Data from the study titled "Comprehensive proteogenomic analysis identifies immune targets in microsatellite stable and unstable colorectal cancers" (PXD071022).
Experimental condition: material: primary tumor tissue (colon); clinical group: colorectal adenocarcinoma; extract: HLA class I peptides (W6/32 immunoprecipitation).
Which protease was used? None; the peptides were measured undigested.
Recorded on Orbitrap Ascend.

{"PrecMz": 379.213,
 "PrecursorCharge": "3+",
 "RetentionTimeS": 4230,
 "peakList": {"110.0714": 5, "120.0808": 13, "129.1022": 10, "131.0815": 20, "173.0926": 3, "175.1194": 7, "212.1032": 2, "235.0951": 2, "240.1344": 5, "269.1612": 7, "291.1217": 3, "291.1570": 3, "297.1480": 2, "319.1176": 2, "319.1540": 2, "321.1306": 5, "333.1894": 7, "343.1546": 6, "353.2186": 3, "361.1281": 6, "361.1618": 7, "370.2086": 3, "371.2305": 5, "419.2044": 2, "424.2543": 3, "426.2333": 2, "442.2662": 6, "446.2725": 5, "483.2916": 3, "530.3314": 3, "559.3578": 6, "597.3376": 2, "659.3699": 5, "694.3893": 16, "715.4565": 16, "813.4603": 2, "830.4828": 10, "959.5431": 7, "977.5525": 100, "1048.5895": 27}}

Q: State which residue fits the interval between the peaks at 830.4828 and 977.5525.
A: A residue mass of 147.0684, that of phenylalanine (F), matches the observed gap of 147.0697.

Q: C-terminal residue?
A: Arginine, symbol R.

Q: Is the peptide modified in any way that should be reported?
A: No, none to report.

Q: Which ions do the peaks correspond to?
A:
- 175.1194: y1 +R
- 333.1894: y3 +AS
- 446.2725: y4 +L
- 559.3578: y5 +I
- 715.4565: y6 +R
- 830.4828: y7 +D
- 977.5525: y8 +F
- 1048.5895: y9 +A
- 813.4603: y7-NH3
- 959.5431: y8-H2O
- 131.0815: a2
- 419.2044: internal FDR
- 120.0808: imm(F)

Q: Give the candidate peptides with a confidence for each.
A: SAFDRILASR - near certain

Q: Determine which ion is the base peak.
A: Peak at m/z 977.5525, assigned y8: the last 8 residues (FDRILASR), charge 1+.

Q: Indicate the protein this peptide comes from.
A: ATP-dependent 6-phosphofructokinase, platelet type (PFKP, Q01813), residues 315 to 324.

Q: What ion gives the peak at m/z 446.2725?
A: Ion y4 is the peak at m/z 446.2725: the last 4 residues (LASR), charge 1+.

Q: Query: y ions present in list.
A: y1, y3, y4, y5, y6, y7, y8 and y9.